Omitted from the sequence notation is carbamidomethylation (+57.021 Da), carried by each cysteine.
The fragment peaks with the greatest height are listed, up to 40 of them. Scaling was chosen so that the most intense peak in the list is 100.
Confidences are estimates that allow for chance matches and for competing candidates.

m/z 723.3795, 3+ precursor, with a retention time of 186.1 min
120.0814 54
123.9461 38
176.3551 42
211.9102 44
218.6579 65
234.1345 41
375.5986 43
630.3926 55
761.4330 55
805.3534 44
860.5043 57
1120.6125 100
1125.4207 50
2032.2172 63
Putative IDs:
* MENTFALQIPYVMGIIATR (0.60)
Peak identities: 1120.6125: y10, 860.5043: y8, 630.3926: y6, 761.4330: y7, 120.0814: F immonium

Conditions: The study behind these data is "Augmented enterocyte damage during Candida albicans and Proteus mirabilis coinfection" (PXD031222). Organisms in this study: Candida albicans and Proteus mirabilis HI4320. Sample details: strain: HI4320; medium: KBM cell culture medium; treatment: none (unconditioned medium); time: 5 h. Cleavage enzyme: trypsin. Acquisition was done on Q Exactive HF.